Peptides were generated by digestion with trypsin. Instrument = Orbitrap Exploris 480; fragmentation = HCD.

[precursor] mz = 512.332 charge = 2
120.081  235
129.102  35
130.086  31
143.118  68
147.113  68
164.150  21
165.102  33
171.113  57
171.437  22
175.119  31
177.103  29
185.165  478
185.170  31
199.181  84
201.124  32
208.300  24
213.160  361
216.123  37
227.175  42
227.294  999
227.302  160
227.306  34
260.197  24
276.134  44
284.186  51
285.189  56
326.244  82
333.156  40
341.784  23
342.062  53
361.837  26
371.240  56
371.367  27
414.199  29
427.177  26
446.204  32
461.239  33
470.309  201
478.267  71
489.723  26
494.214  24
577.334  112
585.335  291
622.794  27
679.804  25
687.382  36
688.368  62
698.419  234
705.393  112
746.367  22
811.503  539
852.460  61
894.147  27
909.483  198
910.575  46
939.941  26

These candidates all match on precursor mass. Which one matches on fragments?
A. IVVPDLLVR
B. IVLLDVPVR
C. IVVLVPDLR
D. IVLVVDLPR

Choice B (IVLLDVPVR).

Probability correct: 0.99
Explained peaks: y1 +R 175.119 | y3 +PV 371.240 | y4 +V 470.309 | y5 +D 585.335 | y6 +L 698.419 | y7 +L 811.503 | y8 +V 910.575 | b2 +IV 213.160 | b3 +L 326.244 | a2 185.165 | int(LL-CO) 199.181 | int(LL) 227.175